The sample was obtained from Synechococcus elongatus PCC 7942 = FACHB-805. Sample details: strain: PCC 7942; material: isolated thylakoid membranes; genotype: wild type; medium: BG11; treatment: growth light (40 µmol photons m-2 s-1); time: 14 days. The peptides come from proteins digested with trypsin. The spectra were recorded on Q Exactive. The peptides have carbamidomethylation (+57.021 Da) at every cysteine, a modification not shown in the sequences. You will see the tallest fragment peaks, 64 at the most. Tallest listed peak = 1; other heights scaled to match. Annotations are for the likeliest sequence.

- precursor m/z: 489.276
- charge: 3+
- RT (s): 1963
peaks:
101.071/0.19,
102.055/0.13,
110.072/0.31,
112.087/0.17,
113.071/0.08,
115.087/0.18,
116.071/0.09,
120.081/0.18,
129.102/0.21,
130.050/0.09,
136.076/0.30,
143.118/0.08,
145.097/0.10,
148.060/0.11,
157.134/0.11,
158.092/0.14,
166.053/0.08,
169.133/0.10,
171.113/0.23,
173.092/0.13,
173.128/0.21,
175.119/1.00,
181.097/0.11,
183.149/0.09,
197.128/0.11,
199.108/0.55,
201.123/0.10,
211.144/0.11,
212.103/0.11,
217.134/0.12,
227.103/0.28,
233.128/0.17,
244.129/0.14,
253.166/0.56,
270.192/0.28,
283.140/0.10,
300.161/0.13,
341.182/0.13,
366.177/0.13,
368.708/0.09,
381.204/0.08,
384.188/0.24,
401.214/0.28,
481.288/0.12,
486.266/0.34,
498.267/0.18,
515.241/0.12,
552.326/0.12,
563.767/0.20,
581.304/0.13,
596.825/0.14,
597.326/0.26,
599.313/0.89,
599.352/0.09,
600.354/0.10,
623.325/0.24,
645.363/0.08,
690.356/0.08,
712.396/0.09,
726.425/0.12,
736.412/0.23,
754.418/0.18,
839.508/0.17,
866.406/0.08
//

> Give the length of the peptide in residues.
13 residues long.

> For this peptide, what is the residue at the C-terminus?
Arginine, symbol R.

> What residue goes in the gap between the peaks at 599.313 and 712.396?
Spacing 113.083 -> leucine or isoleucine (L/I), residue mass 113.084.

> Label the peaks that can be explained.
  175.119 y1
  599.313 y5
  253.166 b2-NH3
  401.214 y3
  270.192 b2
  384.188 y3-NH3
  736.412 b7-H2O
  101.071 immonium Q
  754.418 b7
  112.087 immonium R-NH3
  158.092 y1-NH3
  581.304 y5-H2O
  102.055 immonium E
  300.161 y5++
  726.425 a7
  552.326 b5
  283.140 internal PGQ
  368.708 b7-H2O++
  712.396 y6

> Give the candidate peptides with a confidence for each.
* LRPGQTTLPTPER 0.99

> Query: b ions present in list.
b2, b5 and b7.

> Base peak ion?
Peak at m/z 175.119, assigned y1: the last residue (R), charge 1+.